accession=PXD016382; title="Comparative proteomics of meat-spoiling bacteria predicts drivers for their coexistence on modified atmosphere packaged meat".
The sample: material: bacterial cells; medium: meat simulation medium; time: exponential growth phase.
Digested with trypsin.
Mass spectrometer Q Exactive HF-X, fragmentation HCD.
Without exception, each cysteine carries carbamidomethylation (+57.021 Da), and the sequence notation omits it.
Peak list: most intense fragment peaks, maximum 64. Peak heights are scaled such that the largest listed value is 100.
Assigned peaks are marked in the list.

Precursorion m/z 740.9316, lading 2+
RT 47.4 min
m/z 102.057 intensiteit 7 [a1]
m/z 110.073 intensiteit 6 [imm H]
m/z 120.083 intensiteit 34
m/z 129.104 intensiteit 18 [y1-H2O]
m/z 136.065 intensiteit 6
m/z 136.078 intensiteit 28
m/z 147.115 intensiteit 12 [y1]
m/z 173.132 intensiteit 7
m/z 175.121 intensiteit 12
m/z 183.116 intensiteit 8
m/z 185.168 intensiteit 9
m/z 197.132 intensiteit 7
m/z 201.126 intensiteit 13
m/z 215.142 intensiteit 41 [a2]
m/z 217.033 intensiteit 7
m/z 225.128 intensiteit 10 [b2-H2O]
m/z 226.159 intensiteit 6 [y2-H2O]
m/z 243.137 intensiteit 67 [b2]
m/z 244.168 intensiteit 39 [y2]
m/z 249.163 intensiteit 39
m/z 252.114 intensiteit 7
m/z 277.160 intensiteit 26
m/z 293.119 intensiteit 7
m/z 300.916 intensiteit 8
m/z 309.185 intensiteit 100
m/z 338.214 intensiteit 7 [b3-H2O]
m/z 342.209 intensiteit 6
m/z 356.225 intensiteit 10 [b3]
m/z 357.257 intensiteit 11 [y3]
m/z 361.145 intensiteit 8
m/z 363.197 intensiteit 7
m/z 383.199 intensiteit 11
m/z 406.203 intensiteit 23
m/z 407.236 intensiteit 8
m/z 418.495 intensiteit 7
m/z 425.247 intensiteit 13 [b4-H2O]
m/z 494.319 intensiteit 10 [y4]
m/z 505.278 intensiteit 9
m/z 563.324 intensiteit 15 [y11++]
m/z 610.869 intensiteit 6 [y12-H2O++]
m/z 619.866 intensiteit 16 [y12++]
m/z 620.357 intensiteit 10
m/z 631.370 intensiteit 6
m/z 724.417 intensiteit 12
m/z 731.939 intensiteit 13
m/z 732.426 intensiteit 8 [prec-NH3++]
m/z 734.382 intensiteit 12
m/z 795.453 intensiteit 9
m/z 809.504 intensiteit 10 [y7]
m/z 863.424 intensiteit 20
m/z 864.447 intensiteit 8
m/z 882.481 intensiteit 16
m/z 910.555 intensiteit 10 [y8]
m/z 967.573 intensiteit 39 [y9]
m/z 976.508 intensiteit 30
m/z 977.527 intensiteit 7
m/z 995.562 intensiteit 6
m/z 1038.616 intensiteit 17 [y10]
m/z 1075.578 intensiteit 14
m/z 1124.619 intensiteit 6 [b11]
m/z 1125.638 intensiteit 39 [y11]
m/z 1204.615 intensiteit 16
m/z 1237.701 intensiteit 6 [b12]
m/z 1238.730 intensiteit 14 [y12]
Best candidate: ELLSAGTTTIHLPK (very likely)
Mods: none
Molecular formula: C66H113N17O21
Share of listed intensity explained: 43%
Cleavages seen: 10 of 13
Measured neutral mass: 1479.849 Da
Residues whose order the peaks leave open: E1-L2, T8-I10
Probable co-eluting peptide: LYEVLENSGLSEK/2 at m/z 740.89, with 277.16 = b2, 406.20 = b3, 734.38 = y7, 863.42 = y8, 976.51 = y9, 1075.58 = y10, 1204.62 = y11